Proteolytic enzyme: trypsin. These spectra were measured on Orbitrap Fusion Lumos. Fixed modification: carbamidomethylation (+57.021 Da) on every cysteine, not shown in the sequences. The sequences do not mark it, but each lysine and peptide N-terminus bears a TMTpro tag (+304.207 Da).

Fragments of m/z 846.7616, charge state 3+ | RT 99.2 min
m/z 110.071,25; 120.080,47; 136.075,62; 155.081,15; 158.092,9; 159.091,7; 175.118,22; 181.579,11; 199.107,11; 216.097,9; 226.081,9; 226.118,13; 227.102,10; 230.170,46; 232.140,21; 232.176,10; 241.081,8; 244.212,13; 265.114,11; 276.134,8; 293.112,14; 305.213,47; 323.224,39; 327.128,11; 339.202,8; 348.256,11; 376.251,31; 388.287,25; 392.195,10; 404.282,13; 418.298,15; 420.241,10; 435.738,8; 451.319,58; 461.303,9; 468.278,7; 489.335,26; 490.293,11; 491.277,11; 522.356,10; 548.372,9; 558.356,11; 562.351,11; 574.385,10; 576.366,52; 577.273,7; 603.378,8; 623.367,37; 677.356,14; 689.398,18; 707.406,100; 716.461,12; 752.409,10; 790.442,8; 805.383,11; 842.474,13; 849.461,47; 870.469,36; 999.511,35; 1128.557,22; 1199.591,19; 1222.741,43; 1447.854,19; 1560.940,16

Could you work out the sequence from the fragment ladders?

The precursor at m/z 846.7616, charge 3+, has a neutral mass of 2537.263 Da.

y series read C-terminus first; origin at water plus a proton (19.018):
y1 451.319: +432.301 = K(+304.21)
y3 623.367: +172.048 = possibly D + G
y4 752.409: +129.042 = E
y5 849.461: +97.052 = P
Last y -> MH+ (whole peptide): 1688.81 = a gap of unknown composition

b ions, from the N-terminus, starting at a proton (1.007):
b1 376.251: +375.244 = A with the terminal +304.21
b2 489.335: +113.084 = L/I
b3 576.366: +87.031 = S
b4 707.406: +131.040 = M
b5 870.469: +163.063 = Y
b6 999.511: +129.042 = E
b7 1128.557: +129.046 = E
b8 1199.591: +71.034 = A

Given the precursor mass, the b ion at 1199.591 and the y ion at 849.461 break bonds that are 490.23 apart: a gap of unknown composition

So far the sequence reads ALSMYEEA<gap 490.23>PE<gap 172.048>K, with masses in place of the unread parts. L is written for L/I.

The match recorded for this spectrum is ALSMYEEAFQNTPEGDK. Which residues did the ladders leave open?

490.23 = FQNT (calculated 490.218)
172.048 = GD (calculated 172.048)
Total: 2537.261 Da calculated, 2537.263 Da from the precursor.

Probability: 99%
Fragment assignments: 120.080 = Imm-F; 136.075 = Imm-Y; 199.107 = int. TP; 216.097 = int. NT; 227.102 = int. PE; 276.134 = int. FQ; 293.112 = int. YE; 305.213 = whole tag; 348.256 = a(1); 376.251 = b(1); 451.319 = y(1); 489.335 = b(2); 548.372 = a(3); 558.356 = b(3)-H2O; 576.366 = b(3); 623.367 = y(3); 689.398 = b(4)-H2O; 707.406 = b(4); 752.409 = y(4); 842.474 = a(5); 849.461 = y(5); 870.469 = b(5); 999.511 = b(6); 1128.557 = b(7); 1199.591 = b(8)